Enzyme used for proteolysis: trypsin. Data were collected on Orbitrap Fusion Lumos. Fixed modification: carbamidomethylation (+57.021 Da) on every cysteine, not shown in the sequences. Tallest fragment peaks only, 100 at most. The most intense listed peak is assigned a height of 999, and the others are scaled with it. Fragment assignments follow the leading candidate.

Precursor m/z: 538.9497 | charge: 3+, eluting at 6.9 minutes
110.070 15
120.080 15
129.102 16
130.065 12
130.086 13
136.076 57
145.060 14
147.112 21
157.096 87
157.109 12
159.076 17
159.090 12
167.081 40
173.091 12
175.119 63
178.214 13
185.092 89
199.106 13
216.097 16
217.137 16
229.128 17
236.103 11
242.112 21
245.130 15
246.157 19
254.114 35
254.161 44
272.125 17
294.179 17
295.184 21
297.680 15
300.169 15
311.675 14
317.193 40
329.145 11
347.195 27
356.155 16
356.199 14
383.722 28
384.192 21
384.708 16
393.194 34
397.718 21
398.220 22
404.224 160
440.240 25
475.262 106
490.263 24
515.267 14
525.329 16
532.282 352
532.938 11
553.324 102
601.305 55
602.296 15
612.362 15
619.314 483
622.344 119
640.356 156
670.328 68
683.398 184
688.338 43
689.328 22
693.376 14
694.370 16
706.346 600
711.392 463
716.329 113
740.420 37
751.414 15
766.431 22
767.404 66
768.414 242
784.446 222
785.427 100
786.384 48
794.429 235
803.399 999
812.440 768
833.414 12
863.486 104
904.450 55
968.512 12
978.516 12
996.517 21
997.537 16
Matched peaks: 175.119: y1 +R; 246.157: y2 +A; 317.193: y3 +A; 404.224: y4 +S; 475.262: y5 +A; 532.282: y6 +G; 619.314: y7 +S; 706.346: y8 +S; 803.399: y9 +P; 904.450: y10 +T; 254.161: b2 +RP; 440.240: b3 +W; 553.324: b4 +L; 640.356: b5 +S; 711.392: b6 +A; 356.199: b6 2+; 812.440: b7 +T; 996.517: b9 +PS; 157.109: y1-H2O; 229.128: y2-NH3; 300.169: y3-NH3; 601.305: y7-H2O; 688.338: y8-H2O; 393.194: y9-H2O 2+; 622.344: b5-H2O; 311.675: b5-H2O 2+; 693.376: b6-H2O; 694.370: b6-NH3; 347.195: b6-H2O 2+; 794.429: b7-H2O; 397.718: b7-H2O 2+; 978.516: b9-H2O; 525.329: a4; 612.362: a5; 683.398: a6; 784.446: a7; 145.060: internal-SG; 157.096: internal-PS-CO; 159.076: internal-SA; 167.081: internal-PS-H2O; 173.091: internal-AT; 185.092: internal-PS; 199.106: internal-TP; 216.097: internal-SGA; 254.114: internal-PSS-H2O; 272.125: internal-PSS; 329.145: internal-PSSG; 159.090: immonium W
Assignment: RPWLSATPSSGASAAR
Probability: 0.99
Calculated monoisotopic mass: 1613.8274 Da
Error: -0.1 ppm
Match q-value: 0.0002
Observed mass: 1613.827 Da
Stretches of unproven order: R1-P2